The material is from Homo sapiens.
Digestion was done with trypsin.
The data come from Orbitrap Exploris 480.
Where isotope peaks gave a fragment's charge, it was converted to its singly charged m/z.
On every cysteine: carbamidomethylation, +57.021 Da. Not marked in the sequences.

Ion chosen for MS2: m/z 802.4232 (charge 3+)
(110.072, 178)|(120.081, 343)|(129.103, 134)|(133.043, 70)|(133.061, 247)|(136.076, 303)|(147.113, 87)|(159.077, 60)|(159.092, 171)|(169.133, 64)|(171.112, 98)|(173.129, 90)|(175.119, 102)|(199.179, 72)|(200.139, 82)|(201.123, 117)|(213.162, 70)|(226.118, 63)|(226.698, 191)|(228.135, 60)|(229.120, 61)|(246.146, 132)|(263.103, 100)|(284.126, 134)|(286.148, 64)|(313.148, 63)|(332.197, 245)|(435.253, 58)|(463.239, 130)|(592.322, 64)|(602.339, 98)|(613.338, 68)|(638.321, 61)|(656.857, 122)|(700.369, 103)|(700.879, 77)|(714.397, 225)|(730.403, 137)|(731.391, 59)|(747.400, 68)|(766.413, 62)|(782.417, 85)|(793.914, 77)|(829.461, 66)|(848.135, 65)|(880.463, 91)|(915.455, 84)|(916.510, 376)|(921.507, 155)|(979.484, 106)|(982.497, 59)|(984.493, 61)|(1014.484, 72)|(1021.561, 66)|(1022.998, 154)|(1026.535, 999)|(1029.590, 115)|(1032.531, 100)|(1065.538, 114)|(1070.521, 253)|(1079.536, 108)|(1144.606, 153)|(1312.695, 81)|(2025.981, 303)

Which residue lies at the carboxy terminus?
Arginine, written R.

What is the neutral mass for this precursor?
Taking the proton mass 1.00728 off the m/z and then multiplying by 3 gives 2404.248 Da.

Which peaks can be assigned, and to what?
175.119 is y1, 602.339 is y4, 730.403 is y5, 829.461 is y6, 916.510 is y7, 1029.590 is y8, 1144.606 is y9, 1312.695 is y11, 656.857 is y11++, 700.369 is y12++, 201.123 is b2, 286.148 is y2-NH3, 793.914 is y14-NH3++, 173.129 is a2, 120.081 is Imm-F, 133.043 is Imm-C(cam), 159.092 is Imm-W

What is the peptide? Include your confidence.
TVTCLVKGFSPADISVQWLQR
ID confidence: 99%

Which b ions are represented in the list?
b2.